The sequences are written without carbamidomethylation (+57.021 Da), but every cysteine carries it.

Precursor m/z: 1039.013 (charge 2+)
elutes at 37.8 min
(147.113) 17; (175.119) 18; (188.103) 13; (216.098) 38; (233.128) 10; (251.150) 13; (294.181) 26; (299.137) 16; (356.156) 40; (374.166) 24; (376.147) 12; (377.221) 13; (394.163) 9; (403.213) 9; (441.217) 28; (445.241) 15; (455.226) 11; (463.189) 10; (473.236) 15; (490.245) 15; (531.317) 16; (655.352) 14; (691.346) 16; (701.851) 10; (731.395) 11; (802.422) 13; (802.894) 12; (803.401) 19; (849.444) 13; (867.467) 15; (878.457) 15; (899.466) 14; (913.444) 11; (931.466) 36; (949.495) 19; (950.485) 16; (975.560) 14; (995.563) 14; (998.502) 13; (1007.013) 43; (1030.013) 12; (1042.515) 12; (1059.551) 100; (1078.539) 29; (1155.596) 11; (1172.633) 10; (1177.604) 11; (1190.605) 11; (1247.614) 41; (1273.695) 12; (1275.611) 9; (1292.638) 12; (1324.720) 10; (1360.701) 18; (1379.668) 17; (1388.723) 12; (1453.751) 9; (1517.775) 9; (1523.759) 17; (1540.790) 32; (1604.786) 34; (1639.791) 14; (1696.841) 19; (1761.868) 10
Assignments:
147.113	y1
188.103	a2
216.098	b2
294.181	y2
299.137	b3-H2O
356.156	b4-H2O
374.166	b4
377.221	y3-CH4SO
441.217	y3
445.241	a5
455.226	b5-H2O
473.236	b5
655.352	y5
802.422	y6
802.894	y13²⁺
803.401	y13²⁺ iso1
867.467	y7-CH4SO
913.444	y7-H2O
931.466	y7
1007.013	parent-CH4SO²⁺
1030.013	parent-H2O²⁺
1042.515	y8-NH3
1059.551	y8
1155.596	y9-NH3
1172.633	y9
1247.614	a12
1273.695	y10
1275.611	b12
1324.720	y11-CH4SO
1388.723	y11
1453.751	y12-CH4SO
1517.775	y12
1540.790	y13-CH4SO
1604.786	y13
Rank 1: NTTGVSEDTLKEFTIM[+15.9949]FK [almost certain, 99%]
Calculated monoisotopic mass: 2076.0085 Da
Neutral mass: 2076.011 Da

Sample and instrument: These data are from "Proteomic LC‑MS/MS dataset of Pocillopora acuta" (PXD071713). The analysed material came from Pocillopora acuta. Sample details: material: whole larvae (pool of 10); time: stage 4 settler. Protein cleavage by trypsin. The peptide ions were fragmented by HCD; the mass spectrometer was Q Exactive HF.